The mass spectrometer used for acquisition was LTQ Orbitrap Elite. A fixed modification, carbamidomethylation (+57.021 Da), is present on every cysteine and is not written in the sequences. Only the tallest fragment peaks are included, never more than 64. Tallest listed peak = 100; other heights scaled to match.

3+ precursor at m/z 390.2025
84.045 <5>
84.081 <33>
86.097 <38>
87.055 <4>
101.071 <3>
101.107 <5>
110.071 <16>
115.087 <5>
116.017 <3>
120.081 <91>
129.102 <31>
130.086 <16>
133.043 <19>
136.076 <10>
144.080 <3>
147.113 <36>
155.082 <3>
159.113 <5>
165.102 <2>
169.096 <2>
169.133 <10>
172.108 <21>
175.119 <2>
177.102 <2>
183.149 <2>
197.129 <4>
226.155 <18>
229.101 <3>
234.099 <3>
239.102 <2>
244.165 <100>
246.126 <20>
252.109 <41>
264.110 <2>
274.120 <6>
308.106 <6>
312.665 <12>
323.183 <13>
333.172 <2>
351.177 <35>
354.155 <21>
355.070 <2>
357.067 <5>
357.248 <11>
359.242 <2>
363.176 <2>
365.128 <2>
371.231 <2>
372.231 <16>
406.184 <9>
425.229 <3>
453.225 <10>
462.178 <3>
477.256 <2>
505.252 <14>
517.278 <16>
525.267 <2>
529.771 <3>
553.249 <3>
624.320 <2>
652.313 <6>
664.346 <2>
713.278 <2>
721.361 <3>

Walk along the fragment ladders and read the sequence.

The precursor ion (m/z 390.2025, charge 3+) has a neutral mass of 1167.586 Da.

Beginning at water plus a proton (19.018), read the y ions from the C-terminus:
y1 147.113: +128.095 = K
y2 244.165: +97.052 = P
y3 357.248: +113.083 = L/I
y4 517.278: +160.030 = C(+57.02)
y5 664.346: +147.068 = F
y6 721.361: +57.015 = G
What is left from the last y ion to MH+: 447.23 = unidentified residues

b series from the N-terminal end, starting value H+ (1.007):
b? 252.109: +251.102 = tentatively H + N, order unknown
b? 351.177: +99.068 = V
b? 505.252: +154.075 = tentatively G + P, order unknown
b? 652.313: +147.061 = F

Across the two ladders, b 351.177 to the complement of y 721.361: 97.06 = P

So far the sequence reads <251.102>VPGFCLPK, with masses in place of the unread parts. L = Leu or Ile.

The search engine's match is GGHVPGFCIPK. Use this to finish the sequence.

251.102 Da is GGH, whose residues add up to 251.102.
Total: 1167.586 Da calculated, 1167.586 Da from the precursor.

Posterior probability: 99%
Peaks accounted for: y1 = 147.113, y2 = 244.165, y3 = 357.248, y4 = 517.278, y5 = 664.346, y6 = 721.361, b3 = 252.109, b4 = 351.177, b6 = 505.252, b7 = 652.313, y1-H2O = 129.102, y1-NH3 = 130.086, y2-H2O = 226.155, b3-H2O = 234.099, a2 = 87.055, a4 = 323.183, a6 = 477.256, a7 = 624.320, int(PG) = 155.082, int(VP-CO) = 169.133, int(VP) = 197.129, int(CI-CO) = 246.126, int(CI) = 274.120, int(FC) = 308.106, int(GFC) = 365.128, int(PGFC) = 462.178, imm K-NH3 = 84.081, imm L/I = 86.097, imm K = 101.107, imm H = 110.071, imm F = 120.081, imm C(cam) = 133.043